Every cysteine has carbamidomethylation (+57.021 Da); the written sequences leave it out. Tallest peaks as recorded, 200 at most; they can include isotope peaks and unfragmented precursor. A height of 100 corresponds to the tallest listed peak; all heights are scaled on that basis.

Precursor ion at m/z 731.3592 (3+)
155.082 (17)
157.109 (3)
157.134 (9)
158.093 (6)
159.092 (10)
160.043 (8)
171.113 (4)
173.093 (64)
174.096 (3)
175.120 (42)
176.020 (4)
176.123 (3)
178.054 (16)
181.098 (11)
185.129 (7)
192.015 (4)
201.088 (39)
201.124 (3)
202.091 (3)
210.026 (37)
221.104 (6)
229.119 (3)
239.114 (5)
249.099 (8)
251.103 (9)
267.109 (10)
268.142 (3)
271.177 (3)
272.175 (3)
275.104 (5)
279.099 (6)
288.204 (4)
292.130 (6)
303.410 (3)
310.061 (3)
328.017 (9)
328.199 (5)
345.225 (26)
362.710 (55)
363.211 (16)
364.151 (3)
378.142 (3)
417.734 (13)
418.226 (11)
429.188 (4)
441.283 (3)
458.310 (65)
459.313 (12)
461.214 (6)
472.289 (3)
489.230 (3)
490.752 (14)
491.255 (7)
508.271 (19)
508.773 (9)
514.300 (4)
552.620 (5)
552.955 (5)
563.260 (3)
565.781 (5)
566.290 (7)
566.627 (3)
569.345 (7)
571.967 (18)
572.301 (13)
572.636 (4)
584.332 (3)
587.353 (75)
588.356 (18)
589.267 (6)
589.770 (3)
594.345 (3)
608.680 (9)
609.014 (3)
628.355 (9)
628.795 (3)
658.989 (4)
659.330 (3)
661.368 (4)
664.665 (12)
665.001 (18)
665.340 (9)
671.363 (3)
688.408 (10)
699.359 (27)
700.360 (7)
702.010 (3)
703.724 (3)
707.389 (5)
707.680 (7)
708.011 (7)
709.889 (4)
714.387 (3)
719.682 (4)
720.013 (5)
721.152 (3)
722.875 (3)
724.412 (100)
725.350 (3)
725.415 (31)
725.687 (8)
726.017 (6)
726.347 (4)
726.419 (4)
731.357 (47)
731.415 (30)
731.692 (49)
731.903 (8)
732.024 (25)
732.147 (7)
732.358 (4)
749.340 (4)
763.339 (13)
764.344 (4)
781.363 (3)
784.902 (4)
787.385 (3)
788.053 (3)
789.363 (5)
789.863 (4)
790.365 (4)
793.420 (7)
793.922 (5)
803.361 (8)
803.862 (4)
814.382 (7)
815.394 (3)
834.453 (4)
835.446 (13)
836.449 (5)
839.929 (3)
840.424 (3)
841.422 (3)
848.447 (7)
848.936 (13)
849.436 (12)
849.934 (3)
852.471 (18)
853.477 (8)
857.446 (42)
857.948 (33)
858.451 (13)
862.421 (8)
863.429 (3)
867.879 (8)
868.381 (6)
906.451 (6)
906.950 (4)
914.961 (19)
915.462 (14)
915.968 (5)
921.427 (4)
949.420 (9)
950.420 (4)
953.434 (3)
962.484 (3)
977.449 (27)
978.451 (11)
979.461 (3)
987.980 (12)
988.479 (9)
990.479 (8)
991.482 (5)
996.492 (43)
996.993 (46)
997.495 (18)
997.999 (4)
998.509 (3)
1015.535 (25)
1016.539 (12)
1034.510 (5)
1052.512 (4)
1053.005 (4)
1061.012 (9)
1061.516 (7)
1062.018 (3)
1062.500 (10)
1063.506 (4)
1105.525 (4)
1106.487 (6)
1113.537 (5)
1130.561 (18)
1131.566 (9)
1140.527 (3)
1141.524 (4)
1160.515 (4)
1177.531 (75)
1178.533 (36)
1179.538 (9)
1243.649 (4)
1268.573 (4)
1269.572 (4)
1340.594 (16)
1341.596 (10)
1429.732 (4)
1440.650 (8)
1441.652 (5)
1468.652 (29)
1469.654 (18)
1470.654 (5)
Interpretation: AEYDQRWLDYQHEIGLR
Probability correct: 0.99
Lower-ranked matches: n/a
Modified residues: none | Monoisotopic mass: 2191.0447 Da | Matched intensity: 75% | Cleavages seen: 16 of 16 | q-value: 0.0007 | Protein: Protogloblin ApPgb (NITINOP_1476, A0A0S4KPT6) | Location: 104-120 | Organism: Candidatus Nitrospira | Neutral mass: 2191.056 Da | Order not fixed by the main ion series: none
Assignments: 175.120 [y(1)], 288.204 [y(2)], 345.225 [y(3)], 458.310 [y(4)], 587.353 [y(5)], 724.412 [y(6)], 362.710 [y(6)(2+)], 852.471 [y(7)], 1015.535 [y(8)], 508.271 [y(8)(2+)], 1130.561 [y(9)], 565.781 [y(9)(2+)], 1243.649 [y(10)], 1429.732 [y(11)], 793.420 [y(12)(2+)], 857.446 [y(13)(2+)], 914.961 [y(14)(2+)], 996.492 [y(15)(2+)], 664.665 [y(15)(3+)], 1061.012 [y(16)(2+)], 707.680 [y(16)(3+)], 201.088 [b(2)], 364.151 [b(3)], 763.339 [b(6)], 949.420 [b(7)], 1062.500 [b(8)], 1177.531 [b(9)], 589.267 [b(9)(2+)], 1340.594 [b(10)], 1468.652 [b(11)], 803.361 [b(12)(2+)], 867.879 [b(13)(2+)], 157.109 [y(1)-H2O], 158.093 [y(1)-NH3], 271.177 [y(2)-NH3], 328.199 [y(3)-NH3], 441.283 [y(4)-NH3], 569.345 [y(5)-H2O], 707.389 [y(6)-NH3], 834.453 [y(7)-H2O], 835.446 [y(7)-NH3], 417.734 [y(7)-H2O(2+)], 418.226 [y(7)-NH3(2+)], 1113.537 [y(9)-NH3], 784.902 [y(12)-NH3(2+)], 848.447 [y(13)-H2O(2+)], 848.936 [y(13)-NH3(2+)], 906.451 [y(14)-NH3(2+)], 987.980 [y(15)-NH3(2+)], 173.093 [a(2)], 921.427 [a(7)], 1034.510 [a(8)], 1440.650 [a(11)], 725.350 [prec-H2O(3+)], 725.687 [prec-NH3(3+)], 731.357 [prec(3+)], 171.113 [internal IG], 201.124 [internal LD-CO], 229.119 [internal LD], 239.114 [internal HE-CO], 249.099 [internal HE-H2O], 251.103 [internal YD-CO], 267.109 [internal HE], 279.099 [internal YD], 292.130 [internal YQ], 429.188 [internal YQH], 563.260 [internal YDQR], 584.332 [internal QRWL], 159.092 [imm. W], 174.096 [a(2) isotope], 176.123 [y(1) isotope], 202.091 [b(2) isotope], 363.211 [y(6)(2+) isotope], 459.313 [y(4) isotope], 508.773 [y(8)(2+) isotope], 588.356 [y(5) isotope], 589.770 [b(9)(2+) isotope], 665.001 [y(15)(3+) isotope], 665.340 [y(15)(3+) 2nd isotope], 708.011 [y(16)(3+) isotope], 725.415 [y(6) isotope], 726.017 [prec-NH3(3+) isotope], 726.347 [prec-NH3(3+) 2nd isotope], 731.692 [prec(3+) isotope], 732.024 [prec(3+) 2nd isotope], 732.358 [prec(3+) 3rd isotope], 764.344 [b(6) isotope], 793.922 [y(12)(2+) isotope], 803.862 [b(12)(2+) isotope], 836.449 [y(7)-NH3 isotope], 849.436 [y(13)-NH3(2+) isotope], 849.934 [y(13)-NH3(2+) 2nd isotope], 853.477 [y(7) isotope], 857.948 [y(13)(2+) isotope], 858.451 [y(13)(2+) 2nd isotope], 868.381 [b(13)(2+) isotope], 906.950 [y(14)-NH3(2+) isotope], 915.462 [y(14)(2+) isotope], 915.968 [y(14)(2+) 2nd isotope], 950.420 [b(7) isotope], 988.479 [y(15)-NH3(2+) isotope], 996.993 [y(15)(2+) isotope], 997.495 [y(15)(2+) 2nd isotope], 997.999 [y(15)(2+) 3rd isotope], 1016.539 [y(8) isotope], 1061.516 [y(16)(2+) isotope], 1062.018 [y(16)(2+) 2nd isotope], 1063.506 [b(8) isotope], 1131.566 [y(9) isotope], 1178.533 [b(9) isotope], 1179.538 [b(9) 2nd isotope], 1341.596 [b(10) isotope], 1441.652 [a(11) isotope], 1469.654 [b(11) isotope], 1470.654 [b(11) 2nd isotope]

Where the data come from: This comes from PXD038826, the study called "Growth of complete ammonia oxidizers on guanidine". Sample: Candidatus Nitrospira inopinata. Protease used: trypsin. The mass spectrometer used was Q Exactive HF, with HCD as the fragmentation method.